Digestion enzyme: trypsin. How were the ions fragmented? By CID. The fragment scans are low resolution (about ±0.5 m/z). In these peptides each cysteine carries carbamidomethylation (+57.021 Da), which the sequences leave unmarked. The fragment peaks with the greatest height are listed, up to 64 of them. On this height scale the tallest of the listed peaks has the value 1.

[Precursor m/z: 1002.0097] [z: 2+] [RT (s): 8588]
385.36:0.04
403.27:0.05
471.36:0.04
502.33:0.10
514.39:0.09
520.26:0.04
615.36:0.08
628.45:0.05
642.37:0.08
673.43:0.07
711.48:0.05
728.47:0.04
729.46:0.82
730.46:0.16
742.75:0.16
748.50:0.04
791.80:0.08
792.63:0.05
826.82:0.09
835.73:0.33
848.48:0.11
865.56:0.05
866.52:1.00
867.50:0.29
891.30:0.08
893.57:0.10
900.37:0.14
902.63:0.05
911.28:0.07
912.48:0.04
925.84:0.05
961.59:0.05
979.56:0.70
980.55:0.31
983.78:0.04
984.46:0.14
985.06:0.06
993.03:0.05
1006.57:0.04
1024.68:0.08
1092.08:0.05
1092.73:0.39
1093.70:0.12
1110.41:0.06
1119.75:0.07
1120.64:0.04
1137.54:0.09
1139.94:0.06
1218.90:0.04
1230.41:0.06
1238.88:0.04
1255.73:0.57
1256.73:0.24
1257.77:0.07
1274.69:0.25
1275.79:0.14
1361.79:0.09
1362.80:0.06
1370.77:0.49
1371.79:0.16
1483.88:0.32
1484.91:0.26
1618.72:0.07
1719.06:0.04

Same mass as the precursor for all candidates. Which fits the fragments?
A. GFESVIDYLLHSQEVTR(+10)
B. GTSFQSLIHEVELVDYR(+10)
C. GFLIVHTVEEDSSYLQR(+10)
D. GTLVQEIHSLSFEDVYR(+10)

A, namely GFESVIDYLLHSQEVTR(+10).

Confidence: very strong, 99%
What each peak is: y3 = 385.36 | y4 = 514.39 | y5 = 642.37 | y6 = 729.46 | y7 = 866.52 | y8 = 979.56 | y9 = 1092.73 | y10 = 1255.73 | y10++ = 628.45 | y11 = 1370.77 | y12 = 1483.88 | y12++ = 742.75 | y14++ = 835.73 | y15++ = 900.37 | b5 = 520.26 | b7 = 748.50 | b9 = 1024.68 | b10 = 1137.54 | b11 = 1274.69 | b12 = 1361.79 | b14 = 1618.72 | y6-H2O = 711.48 | y7-H2O = 848.48 | y8-H2O = 961.59 | y15-H2O++ = 891.30 | b4-H2O = 403.27 | b5-H2O = 502.33 | b6-H2O = 615.36 | b8-H2O = 893.57 | b9-H2O = 1006.57 | b10-H2O = 1119.75 | parent-H2O++ = 993.03 | y7 isotope = 867.50 | y8 isotope = 980.55 | y9 isotope = 1093.70 | b11 isotope = 1275.79 | b12 isotope = 1362.80 | y11 isotope = 1371.79 | y12 isotope = 1484.91